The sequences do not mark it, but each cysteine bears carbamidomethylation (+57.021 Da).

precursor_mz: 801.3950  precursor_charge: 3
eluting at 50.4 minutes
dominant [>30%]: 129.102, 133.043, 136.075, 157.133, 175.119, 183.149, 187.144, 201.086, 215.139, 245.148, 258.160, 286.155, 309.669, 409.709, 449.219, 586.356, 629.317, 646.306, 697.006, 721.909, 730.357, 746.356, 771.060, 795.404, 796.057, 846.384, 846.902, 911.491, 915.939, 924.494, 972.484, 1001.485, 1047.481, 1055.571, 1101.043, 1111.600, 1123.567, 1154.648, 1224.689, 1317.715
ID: LAEQLRAEAELCAEAEETRGR, highly likely
Modifications: only the fixed ones
Elemental formula: C97H164N32O37S
Matched intensity: 28%
Neutral mass: 2401.163 Da
Fragment ions: y7^2+ (409.709) | y1 (175.119) | y15^2+ (846.384) | y11^2+ (646.306) | y4^2+ (245.148) | b8 (911.491) | a2 (157.133) | y5^2+ (309.669) | y18^3+ (697.006) | Imm-C(cam) (133.043)

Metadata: The sample is from Homo sapiens. Conditions of this sample: clinical group: histologically normal; time: fetal; material: gut; extract: basic reversed-phase peptide fractionation; method: basic reversed-phase fractionation, LTQ Orbitrap Elite; fraction: 14. The peptides come from proteins digested with trypsin. Fragmentation mode: HCD.